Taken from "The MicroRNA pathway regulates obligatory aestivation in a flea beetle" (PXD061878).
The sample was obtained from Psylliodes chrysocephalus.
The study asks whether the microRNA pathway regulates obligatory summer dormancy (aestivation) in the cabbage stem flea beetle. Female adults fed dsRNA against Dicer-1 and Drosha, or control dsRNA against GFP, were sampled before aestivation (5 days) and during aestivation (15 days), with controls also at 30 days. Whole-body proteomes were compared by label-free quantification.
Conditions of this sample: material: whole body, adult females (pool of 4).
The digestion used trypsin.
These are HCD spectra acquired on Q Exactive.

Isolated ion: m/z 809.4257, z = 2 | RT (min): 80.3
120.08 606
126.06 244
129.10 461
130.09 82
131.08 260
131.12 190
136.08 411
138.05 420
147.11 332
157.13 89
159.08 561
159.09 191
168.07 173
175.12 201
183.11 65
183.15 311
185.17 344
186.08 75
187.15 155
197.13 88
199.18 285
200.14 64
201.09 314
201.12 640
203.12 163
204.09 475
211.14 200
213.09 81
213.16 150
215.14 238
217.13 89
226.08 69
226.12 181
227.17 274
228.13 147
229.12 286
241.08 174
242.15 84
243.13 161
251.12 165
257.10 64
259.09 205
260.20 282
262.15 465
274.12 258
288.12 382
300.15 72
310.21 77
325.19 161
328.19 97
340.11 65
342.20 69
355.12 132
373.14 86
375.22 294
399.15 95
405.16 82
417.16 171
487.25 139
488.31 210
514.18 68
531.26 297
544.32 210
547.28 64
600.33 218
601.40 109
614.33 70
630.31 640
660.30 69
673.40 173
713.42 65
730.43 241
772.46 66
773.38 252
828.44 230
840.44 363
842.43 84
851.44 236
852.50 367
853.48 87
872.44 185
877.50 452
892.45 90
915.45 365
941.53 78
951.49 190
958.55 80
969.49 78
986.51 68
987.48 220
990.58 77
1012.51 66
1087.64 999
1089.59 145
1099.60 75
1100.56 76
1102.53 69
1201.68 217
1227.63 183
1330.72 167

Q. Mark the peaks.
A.
147.11,y1
260.20,y2
375.22,y3
488.31,y4
601.40,y5
730.43,y6
877.50,y7
990.58,y8
1087.64,y9
544.32,y9^2
1201.68,y10
1330.72,y11
159.08,b2
288.12,b3
417.16,b4
129.10,y1-H2O
130.09,y1-NH3
713.42,y6-NH3
399.15,b4-H2O
514.18,b5-NH3
131.08,a2
325.19,int(NPL)
342.20,int(LID)
373.14,int(EEN)
487.25,int(PLFE)
600.33,int(PLFEL)
120.08,imm(F)

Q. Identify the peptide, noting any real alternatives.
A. SAEENPLFELIDIK (confidence 99%)